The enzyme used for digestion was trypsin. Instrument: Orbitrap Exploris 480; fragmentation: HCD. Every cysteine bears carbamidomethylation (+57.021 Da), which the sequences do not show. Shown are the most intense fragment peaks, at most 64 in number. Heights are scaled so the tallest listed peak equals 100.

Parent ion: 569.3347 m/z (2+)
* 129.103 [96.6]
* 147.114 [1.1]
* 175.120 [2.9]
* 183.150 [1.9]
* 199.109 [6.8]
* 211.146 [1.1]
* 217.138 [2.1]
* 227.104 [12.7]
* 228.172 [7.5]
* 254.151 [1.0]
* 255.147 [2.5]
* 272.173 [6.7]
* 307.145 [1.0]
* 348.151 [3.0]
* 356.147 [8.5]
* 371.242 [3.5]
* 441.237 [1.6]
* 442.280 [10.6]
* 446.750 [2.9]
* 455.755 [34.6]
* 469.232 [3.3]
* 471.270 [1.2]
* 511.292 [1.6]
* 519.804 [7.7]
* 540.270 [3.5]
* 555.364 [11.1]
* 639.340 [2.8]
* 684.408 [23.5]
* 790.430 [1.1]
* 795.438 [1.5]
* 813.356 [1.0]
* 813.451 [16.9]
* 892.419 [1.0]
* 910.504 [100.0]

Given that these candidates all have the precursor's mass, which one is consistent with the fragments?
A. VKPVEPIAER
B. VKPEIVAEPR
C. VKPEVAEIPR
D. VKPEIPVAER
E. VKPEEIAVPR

Answer: E

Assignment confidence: confident
Peak identities: 175.120: y1; 272.173: y2; 371.242: y3; 442.280: y4; 555.364: y5; 684.408: y6; 813.451: y7; 910.504: y8; 455.755: y8^2+; 519.804: y9^2+; 228.172: b2; 255.147: y2-17; 795.438: y7-18; 446.750: y8-18^2+; 511.292: y9-17^2+; 211.146: b2-17; 199.109: int(PE-28); 227.104: int(PE); 356.147: int(PEE); 469.232: int(PEEI); 540.270: int(PEEIA); 639.340: int(PEEIAV)